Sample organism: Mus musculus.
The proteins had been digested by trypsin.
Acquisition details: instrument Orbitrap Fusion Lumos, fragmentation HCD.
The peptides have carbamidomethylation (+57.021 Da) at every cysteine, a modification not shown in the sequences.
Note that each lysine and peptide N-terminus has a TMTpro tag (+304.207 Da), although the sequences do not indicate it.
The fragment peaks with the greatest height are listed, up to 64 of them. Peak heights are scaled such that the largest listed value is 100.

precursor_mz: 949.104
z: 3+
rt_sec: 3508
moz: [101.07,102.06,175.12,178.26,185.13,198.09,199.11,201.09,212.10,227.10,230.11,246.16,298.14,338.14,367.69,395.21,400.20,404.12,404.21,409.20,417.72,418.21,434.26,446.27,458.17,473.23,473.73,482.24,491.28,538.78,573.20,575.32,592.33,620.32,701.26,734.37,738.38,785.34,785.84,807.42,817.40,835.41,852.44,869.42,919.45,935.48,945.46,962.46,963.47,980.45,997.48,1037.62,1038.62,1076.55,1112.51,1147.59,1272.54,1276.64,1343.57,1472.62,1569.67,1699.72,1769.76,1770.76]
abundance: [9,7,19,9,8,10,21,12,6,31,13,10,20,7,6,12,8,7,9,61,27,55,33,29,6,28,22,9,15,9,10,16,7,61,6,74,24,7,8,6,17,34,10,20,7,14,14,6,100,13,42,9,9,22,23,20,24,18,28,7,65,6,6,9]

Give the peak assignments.
175.12 → y1
246.16 → y2
446.27 → y4
575.32 → y5
738.38 → y6
869.42 → y7
997.48 → y8
1112.51 → y9
1272.54 → y10
1343.57 → y11
1472.62 → y12
1569.67 → y13
785.34 → y13^2
1769.76 → y15
434.26 → b1
491.28 → b2
620.32 → b3
734.37 → b4
835.41 → b5
963.47 → b6
1076.55 → b7
1147.59 → b8
1276.64 → b9
980.45 → y8-NH3
817.40 → b5-H2O
945.46 → b6-H2O
592.33 → a3
807.42 → a5
935.48 → a6
185.13 → int. IA
199.11 → int. EP-CO
201.09 → int. AE
212.10 → int. TQ-H2O
227.10 → int. EP
230.11 → int. TQ
298.14 → int. AEP
404.12 → int. CDQ
458.17 → int. PEAC
573.20 → int. PEACD
701.26 → int. PEACDQ
101.07 → Q immonium
102.06 → E immonium
785.84 → y13^2 iso1
1770.76 → y15 iso1

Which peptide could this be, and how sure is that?
EGENTQIAEPEACDQMYESLAR
Chance of being right: 99%
Lower-ranked matches: -

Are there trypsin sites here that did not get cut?
None were missed.